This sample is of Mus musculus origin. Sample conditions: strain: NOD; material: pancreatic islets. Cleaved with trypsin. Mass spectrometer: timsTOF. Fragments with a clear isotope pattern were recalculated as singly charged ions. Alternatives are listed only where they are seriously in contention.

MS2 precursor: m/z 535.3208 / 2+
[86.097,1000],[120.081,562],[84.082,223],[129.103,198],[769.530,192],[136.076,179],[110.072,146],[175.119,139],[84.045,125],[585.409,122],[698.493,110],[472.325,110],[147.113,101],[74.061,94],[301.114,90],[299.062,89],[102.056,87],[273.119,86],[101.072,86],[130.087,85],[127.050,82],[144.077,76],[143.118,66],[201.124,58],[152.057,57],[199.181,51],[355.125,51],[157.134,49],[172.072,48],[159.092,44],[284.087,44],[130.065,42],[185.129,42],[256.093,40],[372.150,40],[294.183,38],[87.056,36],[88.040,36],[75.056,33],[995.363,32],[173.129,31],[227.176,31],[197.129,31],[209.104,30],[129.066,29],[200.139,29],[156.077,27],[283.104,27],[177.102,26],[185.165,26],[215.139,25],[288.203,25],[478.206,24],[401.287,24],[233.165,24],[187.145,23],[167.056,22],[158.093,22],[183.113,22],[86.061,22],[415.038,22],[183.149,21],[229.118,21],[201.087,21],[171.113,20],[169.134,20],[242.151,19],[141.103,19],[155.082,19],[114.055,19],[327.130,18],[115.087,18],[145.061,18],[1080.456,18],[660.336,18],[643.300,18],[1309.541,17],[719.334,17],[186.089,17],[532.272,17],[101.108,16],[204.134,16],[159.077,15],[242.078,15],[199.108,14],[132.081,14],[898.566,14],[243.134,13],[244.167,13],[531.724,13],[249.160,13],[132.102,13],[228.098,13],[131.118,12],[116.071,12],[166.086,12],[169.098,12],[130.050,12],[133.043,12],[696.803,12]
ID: [Carbamidomethyl]-NEALIALLR
ID confidence: favoured
Neutral mass: 1068.627 Da
Assignments: y(1) +R at 175.119; y(2) +L at 288.203; y(3) +L at 401.287; y(4) +A at 472.325; y(5) +I at 585.409; y(6) +L at 698.493; y(7) +A at 769.530; y(8) +E at 898.566; b(1) +[Carbamidomethyl]-N at 172.072; b(2) +E at 301.114; b(3) +A at 372.150; y(1)-NH3 at 158.093; b(2)-H2O at 283.104; b(2)-NH3 at 284.087; b(3)-NH3 at 355.125; a(1) at 144.077; a(2) at 273.119; Imm-E-H2O at 84.045; Imm-L/I at 86.097; Imm-N at 87.056; Imm-E at 102.056